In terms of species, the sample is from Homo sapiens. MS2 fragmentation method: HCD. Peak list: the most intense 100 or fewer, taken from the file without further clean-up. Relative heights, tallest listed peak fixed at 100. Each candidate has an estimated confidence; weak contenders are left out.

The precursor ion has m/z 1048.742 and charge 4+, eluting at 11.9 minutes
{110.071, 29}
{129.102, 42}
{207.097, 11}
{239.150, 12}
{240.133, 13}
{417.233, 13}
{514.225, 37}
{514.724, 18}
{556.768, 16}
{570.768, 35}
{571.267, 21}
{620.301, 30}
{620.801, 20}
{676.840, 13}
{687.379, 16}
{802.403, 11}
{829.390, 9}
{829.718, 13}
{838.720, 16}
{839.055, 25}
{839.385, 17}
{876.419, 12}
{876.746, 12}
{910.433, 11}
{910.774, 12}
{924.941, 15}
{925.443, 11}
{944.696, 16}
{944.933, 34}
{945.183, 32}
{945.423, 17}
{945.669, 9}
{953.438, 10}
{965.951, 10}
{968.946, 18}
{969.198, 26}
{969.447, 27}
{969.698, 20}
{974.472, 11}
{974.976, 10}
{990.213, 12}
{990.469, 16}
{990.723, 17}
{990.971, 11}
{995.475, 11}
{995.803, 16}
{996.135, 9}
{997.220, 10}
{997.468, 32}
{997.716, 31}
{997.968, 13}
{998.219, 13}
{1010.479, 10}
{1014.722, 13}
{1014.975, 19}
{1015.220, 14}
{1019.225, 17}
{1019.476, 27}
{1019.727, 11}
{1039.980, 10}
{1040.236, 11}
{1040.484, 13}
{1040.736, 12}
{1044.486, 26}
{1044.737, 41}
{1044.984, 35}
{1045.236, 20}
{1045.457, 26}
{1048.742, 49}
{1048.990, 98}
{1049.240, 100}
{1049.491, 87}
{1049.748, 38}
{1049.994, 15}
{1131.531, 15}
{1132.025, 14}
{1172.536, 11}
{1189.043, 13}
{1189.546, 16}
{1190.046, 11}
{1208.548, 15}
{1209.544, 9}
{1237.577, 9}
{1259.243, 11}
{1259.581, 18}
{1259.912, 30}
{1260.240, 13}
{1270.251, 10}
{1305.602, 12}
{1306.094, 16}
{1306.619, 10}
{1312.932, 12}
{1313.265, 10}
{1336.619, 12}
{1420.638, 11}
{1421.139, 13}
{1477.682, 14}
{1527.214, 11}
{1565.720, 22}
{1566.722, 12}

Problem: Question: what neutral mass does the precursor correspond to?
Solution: Take the m/z, subtract 1.00728, multiply what remains by 4, and you get 4190.939 Da.

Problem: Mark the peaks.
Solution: 207.10 is y2, 417.23 is y4, 687.38 is y6, 802.40 is y7, 1208.55 is y10, 1336.62 is y11, 1565.72 is y13, 965.95 is y16 2+, 1172.54 is y20 2+, 1305.60 is y22 2+, 1420.64 is y24 2+, 514.23 is b9 2+, 570.77 is b10 2+, 620.30 is b11 2+, 676.84 is b12 2+, 924.94 is b16 2+, 974.47 is b17 2+, 1131.53 is b20 2+, 1189.04 is b21 2+, 838.72 is b22 3+, 876.42 is b23 3+, 995.48 is b26 3+, 1259.24 is b32 3+, 239.15 is b2-H2O, 240.13 is b2-NH3, 1044.49 is prec-NH3 4+, 1048.74 is prec 4+, 110.07 is imm(H), 514.72 is b9 2+ M+1, 571.27 is b10 2+ M+1, 620.80 is b11 2+ M+1, 839.06 is b22 3+ M+1, 839.39 is b22 3+ M+2, 876.75 is b23 3+ M+1, 925.44 is b16 2+ M+1, 974.98 is b17 2+ M+1, 995.80 is b26 3+ M+1, 996.14 is b26 3+ M+2, 1044.74 is prec-NH3 4+ M+1, 1044.98 is prec-NH3 4+ M+2, 1045.24 is prec-NH3 4+ M+3, 1048.99 is prec 4+ M+1, 1049.24 is prec 4+ M+2, 1049.49 is prec 4+ M+3, 1132.03 is b20 2+ M+1, 1189.55 is b21 2+ M+1, 1190.05 is b21 2+ M+2, 1209.54 is y10 M+1, 1259.58 is b32 3+ M+1, 1259.91 is b32 3+ M+2, 1260.24 is b32 3+ M+3, 1306.09 is y22 2+ M+1, 1421.14 is y24 2+ M+1, 1566.72 is y13 M+1

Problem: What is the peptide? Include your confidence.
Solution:
* KQESSESHNIVITEHEVAQDDHLTQQYNEDRNPIST: 99%

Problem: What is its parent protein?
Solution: Semenogelin-2 (SEMG2, Q02383), residues 547 to 582.

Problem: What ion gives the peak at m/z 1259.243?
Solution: Ion b32 3+ is the peak at m/z 1259.243: the first 32 residues (KQESSESHNIVITEHEVAQDDHLTQQYNEDRN), charge 3+.

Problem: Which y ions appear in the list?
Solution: y2, y4, y6, y7, y10, y11, y13, y16, y20, y22 and y24.

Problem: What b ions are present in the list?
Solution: b9, b10, b11, b12, b16, b17, b20, b21, b22, b23, b26 and b32.